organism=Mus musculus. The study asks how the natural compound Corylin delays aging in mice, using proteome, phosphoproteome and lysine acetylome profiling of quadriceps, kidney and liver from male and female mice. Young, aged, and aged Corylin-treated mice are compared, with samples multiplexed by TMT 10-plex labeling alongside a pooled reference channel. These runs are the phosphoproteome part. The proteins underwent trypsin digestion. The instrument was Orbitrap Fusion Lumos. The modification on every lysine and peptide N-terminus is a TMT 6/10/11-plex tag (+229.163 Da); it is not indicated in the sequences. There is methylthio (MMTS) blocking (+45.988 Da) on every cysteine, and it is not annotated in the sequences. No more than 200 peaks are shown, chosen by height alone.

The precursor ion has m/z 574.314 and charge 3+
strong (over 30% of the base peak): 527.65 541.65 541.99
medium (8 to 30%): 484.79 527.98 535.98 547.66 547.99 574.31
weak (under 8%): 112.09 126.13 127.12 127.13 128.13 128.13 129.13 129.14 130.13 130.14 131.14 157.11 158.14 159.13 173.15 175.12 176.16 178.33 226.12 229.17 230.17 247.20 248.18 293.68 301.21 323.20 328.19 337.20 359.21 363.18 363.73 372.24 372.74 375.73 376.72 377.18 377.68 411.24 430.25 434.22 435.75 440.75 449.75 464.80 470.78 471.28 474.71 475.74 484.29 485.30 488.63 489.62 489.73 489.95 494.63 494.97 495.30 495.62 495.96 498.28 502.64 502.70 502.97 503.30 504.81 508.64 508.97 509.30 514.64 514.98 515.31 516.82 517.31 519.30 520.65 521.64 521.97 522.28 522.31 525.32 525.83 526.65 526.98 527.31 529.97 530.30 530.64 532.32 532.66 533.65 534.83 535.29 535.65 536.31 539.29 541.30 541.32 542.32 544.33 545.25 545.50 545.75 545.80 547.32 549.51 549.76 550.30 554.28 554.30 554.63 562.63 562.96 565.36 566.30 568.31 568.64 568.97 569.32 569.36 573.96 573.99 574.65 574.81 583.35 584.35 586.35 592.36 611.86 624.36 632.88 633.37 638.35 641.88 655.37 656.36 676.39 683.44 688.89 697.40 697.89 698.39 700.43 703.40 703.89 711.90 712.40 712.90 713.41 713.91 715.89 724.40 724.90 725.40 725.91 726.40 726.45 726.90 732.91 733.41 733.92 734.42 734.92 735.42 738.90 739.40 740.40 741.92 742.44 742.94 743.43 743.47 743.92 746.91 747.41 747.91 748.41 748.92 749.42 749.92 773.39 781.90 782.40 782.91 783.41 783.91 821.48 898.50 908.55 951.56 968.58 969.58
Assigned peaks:
m/z 112.09: immonium R-NH3
m/z 126.13: reporter ion
m/z 127.12: reporter ion
m/z 127.13: reporter ion
m/z 128.13: reporter ion
m/z 128.13: reporter ion
m/z 129.13: reporter ion
m/z 129.14: reporter ion
m/z 130.13: reporter ion
m/z 130.14: reporter ion
m/z 131.14: reporter ion
m/z 157.11: y1-H2O
m/z 175.12: y1
m/z 226.12: int PQ
m/z 230.17: cleaved tag
m/z 293.68: b3^2+
m/z 328.19: b4-H3PO4^2+
m/z 359.21: b1
m/z 363.73: y4-NH3^2+
m/z 372.24: y4^2+
m/z 372.74: y4^2+ M+1
m/z 376.72: b5-H3PO4^2+
m/z 377.18: b4^2+
m/z 377.68: b4^2+ M+1
m/z 430.25: b2
m/z 440.75: b6-H3PO4^2+
m/z 484.79: y6^2+
m/z 485.30: y6^2+ M+1
m/z 489.73: b6^2+
m/z 519.30: y7-H3PO4^2+
m/z 541.65: precursor-H3PO4^3+
m/z 541.99: precursor-H3PO4^3+ M+1
m/z 568.31: precursor-H2O^3+
m/z 568.64: precursor-NH3^3+
m/z 568.97: precursor-NH3^3+ M+1
m/z 569.32: b3-NH3
m/z 569.36: int PNK
m/z 574.31: precursor^3+
m/z 574.65: precursor^3+ M+1
m/z 586.35: b3
m/z 632.88: y9-H3PO4^2+
m/z 633.37: y9-H3PO4^2+ M+1
m/z 655.37: b4-H3PO4
m/z 726.45: y4-NH3
m/z 743.47: y4
m/z 951.56: y6-NH3
m/z 968.58: y6
m/z 969.58: y6 M+1
Call: EARS[+79.9663]PQPNKR
Confidence: 0.99
PTMs: phosphorylation on S4; Chemical formula: C64[13C]8H124N21[15N]2O23P; Intensity explained: 44%; Source protein: Serine/arginine repetitive matrix protein 1 (Srrm1, Q52KI8); Organism: Mus musculus